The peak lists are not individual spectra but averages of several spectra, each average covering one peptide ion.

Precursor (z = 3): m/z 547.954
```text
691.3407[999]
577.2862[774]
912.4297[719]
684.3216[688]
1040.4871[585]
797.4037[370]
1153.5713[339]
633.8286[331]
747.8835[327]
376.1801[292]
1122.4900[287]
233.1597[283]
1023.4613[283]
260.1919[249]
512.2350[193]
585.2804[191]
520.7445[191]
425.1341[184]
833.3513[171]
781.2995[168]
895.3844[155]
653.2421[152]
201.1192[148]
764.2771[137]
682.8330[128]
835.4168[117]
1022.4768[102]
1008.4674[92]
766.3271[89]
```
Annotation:
* 260.19 = y2 +LK
* 684.32 = y6
* 797.40 = y7 +L
* 912.43 = y8 +D
* 1040.49 = y9 +Q
* 520.74 = y9++
* 1153.57 = y10 +L
* 577.29 = y10++
* 633.83 = y11++ +I
* 691.34 = y12++ +D
* 747.88 = y13++ +L
* 376.18 = b3 +FLD
* 1022.48 = y9-H2O
* 1023.46 = y9-NH3
* 512.24 = y9-NH3++
* 233.16 = a2
* 425.13 = int(HGDD)
Possible identities: {"FLDILQDLHGDDLK": "confident"}
Molecular formula: C74H116N18O24
Monoisotopic mass: 1640.8410 Da
Cleavages seen: 9 of 13
Protein: Phosphoenolpyruvate carboxylase 2 (PEP4, P51059)
Protein's organism: Zea mays
Residues the ladder does not order: H9-D12, L13-K14

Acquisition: In terms of species, the sample is from Zea mays. Ion dissociation was performed by CID.